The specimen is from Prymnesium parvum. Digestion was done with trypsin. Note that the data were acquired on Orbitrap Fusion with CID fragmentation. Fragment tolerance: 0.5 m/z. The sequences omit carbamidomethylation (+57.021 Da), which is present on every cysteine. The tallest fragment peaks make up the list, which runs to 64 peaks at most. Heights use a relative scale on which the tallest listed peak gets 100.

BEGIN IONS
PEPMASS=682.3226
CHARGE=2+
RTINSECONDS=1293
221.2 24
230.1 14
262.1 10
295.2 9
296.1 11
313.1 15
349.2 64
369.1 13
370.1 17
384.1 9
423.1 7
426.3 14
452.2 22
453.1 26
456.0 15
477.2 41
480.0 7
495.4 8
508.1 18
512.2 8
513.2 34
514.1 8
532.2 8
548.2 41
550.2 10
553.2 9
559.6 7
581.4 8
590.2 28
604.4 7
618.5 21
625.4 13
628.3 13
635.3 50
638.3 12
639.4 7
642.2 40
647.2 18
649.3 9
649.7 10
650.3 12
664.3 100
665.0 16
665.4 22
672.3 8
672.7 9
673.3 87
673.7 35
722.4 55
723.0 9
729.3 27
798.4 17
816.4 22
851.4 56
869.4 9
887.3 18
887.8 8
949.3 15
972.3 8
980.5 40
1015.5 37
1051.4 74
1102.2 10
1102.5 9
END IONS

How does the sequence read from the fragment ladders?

Precursor at m/z 682.3226 and 2+, hence neutral mass 1362.631 Da.

Reading the y ions from the C-terminus, with water plus a proton (19.018) as the start:
y2 262.1: +243.1 = a gap, perhaps D + K/Q, or E + N, or G + W, or R + S
y3 349.2: +87.1 = S
y4 477.2: +128.0 = K/Q
y5 548.2: +71.0 = A
y6 635.3: +87.1 = S
y7 722.4: +87.1 = S
y8 851.4: +129.0 = E
y9 980.5: +129.1 = E
y10 1051.4: +70.9 = A
Delta (MH+ - last y): 312.2 = possibly R + R

b ladder from the N-terminus, baseline proton = 1.007:
b(n) 313.1: +312.1 = possibly R + R
b(n) 384.1: +71.0 = A
b(n) 513.2: +129.1 = E
b(n) 642.2: +129.0 = E
b(n) 729.3: +87.1 = S
b(n) 816.4: +87.1 = S
b(n) 887.3: +70.9 = A
b(n) 1015.5: +128.2 = K/Q
b(n) 1102.5: +87.0 = S
From: last b ion; to: whole peptide (MH+ - H2O); difference: 243.1 = a gap, perhaps D + K/Q, or E + N, or G + W, or R + S

Putting the steps together: [gap 312.1]AEESSA(K/Q)S[gap 243.1]. This is not a full sequence.

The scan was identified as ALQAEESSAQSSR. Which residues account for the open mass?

ALQ accounts for the 312.1 gap (calc. 312.180).
SR accounts for the 243.1 gap (calc. 243.133).
The peptide's calculated mass is 1362.638 Da.

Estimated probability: 99%
Interpreted peaks: 262.1 [y_2]; 295.2 [b_3-H2O]; 313.1 [b_3]; 349.2 [y_3]; 384.1 [b_4]; 426.3 [y_8(2+)]; 477.2 [y_4]; 513.2 [b_5]; 514.1 [b_5 13C]; 548.2 [y_5]; 581.4 [y_11-H2O(2+)]; 625.4 [b_6-NH3]; 635.3 [y_6]; 642.2 [b_6]; 673.3 [parent-H2O(2+)]; 722.4 [y_7]; 729.3 [b_7]; 798.4 [b_8-H2O]; 816.4 [b_8]; 851.4 [y_8]; 869.4 [b_9-H2O]; 887.3 [b_9]; 980.5 [y_9]; 1015.5 [b_10]; 1051.4 [y_10]; 1102.5 [b_11]